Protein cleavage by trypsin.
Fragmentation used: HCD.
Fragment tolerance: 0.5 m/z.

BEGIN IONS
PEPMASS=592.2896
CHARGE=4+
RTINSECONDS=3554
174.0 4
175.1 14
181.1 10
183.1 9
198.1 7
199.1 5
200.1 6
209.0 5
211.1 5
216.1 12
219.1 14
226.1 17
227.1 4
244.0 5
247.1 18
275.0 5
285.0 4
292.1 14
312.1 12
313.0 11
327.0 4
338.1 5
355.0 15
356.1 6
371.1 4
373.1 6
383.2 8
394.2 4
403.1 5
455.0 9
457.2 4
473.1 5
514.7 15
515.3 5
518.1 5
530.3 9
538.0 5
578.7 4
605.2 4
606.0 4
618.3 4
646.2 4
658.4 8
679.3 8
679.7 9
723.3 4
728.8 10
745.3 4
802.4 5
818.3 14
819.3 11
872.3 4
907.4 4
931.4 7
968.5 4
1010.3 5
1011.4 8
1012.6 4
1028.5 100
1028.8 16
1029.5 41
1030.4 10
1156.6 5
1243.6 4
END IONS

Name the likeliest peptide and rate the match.
ENEYQVFVNSKPIC(+57.02)QFAHR
Estimated confidence: very strong, 99%

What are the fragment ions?
1028.5 = y8, 226.1 = b2-H2O, 514.7 = y8^2+, 818.3 = y6, 175.1 = y1, 312.1 = y2, 216.1 = a2, 728.8 = y12^2+, 679.7 = y11^2+, 530.3 = y4, 658.4 = y5, 383.2 = y3, 1011.4 = y8-NH3, 931.4 = y7, 373.1 = b3, 802.4 = y13^2+, 518.1 = b4-H2O, 1156.6 = y9, 244.0 = b2, 745.3 = b6-H2O, 1012.6 = y8-NH3 M+1, 646.2 = b5-H2O, 1243.6 = y10